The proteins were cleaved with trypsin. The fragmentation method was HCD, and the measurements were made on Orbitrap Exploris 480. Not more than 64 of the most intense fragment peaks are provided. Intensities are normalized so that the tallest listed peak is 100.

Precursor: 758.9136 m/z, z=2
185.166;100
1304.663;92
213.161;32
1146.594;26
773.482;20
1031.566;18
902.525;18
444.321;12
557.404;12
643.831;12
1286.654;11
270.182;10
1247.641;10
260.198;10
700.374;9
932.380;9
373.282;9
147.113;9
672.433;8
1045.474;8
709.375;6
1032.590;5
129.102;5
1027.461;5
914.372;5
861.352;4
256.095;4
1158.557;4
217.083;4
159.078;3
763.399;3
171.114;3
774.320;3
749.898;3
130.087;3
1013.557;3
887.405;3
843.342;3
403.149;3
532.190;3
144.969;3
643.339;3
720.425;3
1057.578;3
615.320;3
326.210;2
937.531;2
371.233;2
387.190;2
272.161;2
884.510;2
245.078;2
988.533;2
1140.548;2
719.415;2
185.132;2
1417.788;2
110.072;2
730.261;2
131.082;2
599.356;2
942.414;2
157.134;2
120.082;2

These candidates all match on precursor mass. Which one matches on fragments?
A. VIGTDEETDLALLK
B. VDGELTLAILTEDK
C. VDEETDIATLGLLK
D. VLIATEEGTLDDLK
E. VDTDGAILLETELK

Result: A, VIGTDEETDLALLK.

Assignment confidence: 99%
Assigned peaks:
- 129.102: y1-H2O
- 130.087: y1-NH3
- 131.082: internal-GT-CO
- 147.113: y1
- 159.078: internal-GT
- 171.114: internal-IG
- 185.166: a2
- 213.161: b2
- 217.083: internal-TD
- 245.078: internal-DE
- 260.198: y2
- 270.182: b3
- 272.161: internal-IGT
- 371.233: b4
- 373.282: y3
- 387.190: internal-IGTD
- 403.149: internal-GTDE
- 444.321: y4
- 557.404: y5
- 615.320: y11-H2O 2+
- 643.831: y12-H2O 2+
- 672.433: y6
- 700.374: y13-H2O 2+
- 709.375: y13 2+
- 749.898: precursor-H2O 2+
- 773.482: y7
- 884.510: y8-H2O
- 902.525: y8
- 942.414: b9-H2O
- 1013.557: y9-H2O
- 1031.566: y9
- 1146.594: y10
- 1247.641: y11
- 1286.654: y12-H2O
- 1304.663: y12